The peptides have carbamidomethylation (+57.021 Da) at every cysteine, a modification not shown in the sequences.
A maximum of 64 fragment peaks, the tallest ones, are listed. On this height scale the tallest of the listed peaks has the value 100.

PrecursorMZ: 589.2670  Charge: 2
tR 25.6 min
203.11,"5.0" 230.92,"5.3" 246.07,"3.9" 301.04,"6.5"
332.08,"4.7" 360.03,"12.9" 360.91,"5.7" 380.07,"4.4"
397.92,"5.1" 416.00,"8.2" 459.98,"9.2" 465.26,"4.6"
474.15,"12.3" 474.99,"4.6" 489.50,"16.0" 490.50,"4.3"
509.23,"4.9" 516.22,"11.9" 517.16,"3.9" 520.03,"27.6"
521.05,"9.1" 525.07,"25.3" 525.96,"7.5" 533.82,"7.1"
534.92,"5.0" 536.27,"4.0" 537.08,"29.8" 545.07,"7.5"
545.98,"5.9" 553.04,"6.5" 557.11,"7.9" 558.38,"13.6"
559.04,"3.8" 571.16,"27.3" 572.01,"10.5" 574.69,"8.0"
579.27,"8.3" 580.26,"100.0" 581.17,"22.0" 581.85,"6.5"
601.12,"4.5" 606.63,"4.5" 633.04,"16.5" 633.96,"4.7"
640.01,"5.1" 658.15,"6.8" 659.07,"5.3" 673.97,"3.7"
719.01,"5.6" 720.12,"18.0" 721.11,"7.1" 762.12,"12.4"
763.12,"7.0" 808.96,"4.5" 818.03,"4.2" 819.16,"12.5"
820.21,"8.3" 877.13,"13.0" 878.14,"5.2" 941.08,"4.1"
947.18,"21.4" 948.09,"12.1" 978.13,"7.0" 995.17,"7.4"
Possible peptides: {"GAATDELCNAR": "99%"}
Formula: C45H76N16O19S
Calculated monoisotopic mass: 1176.5193 Da
Intensity explained: 45%
Backbone bonds with an ion: 8 of 10
Measured neutral mass: 1176.519 Da
Order taken from the database: G1-A2, A10-R11
Interpreted peaks:
y(2)+: 246.07
b(4)+: 301.04
y(3)+: 360.03
b(5)-H2O+: 397.92
b(5)+: 416.00
y(8)++: 489.50
y(9)-H2O++: 516.22
y(4)+: 520.03
y(4)+ isotope: 521.05
y(9)++: 525.07
b(6)+: 545.07
precursor-H2O++: 580.26
y(5)+: 633.04
y(5)+ isotope: 633.96
b(7)-H2O+: 640.01
b(7)+: 658.15
y(6)+: 762.12
y(6)+ isotope: 763.12
y(7)+: 877.13
y(7)+ isotope: 878.14

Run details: The peptides result from digestion with trypsin. Peptides were fragmented with CID. Low-resolution MS/MS; allow 0.5 m/z on fragment masses.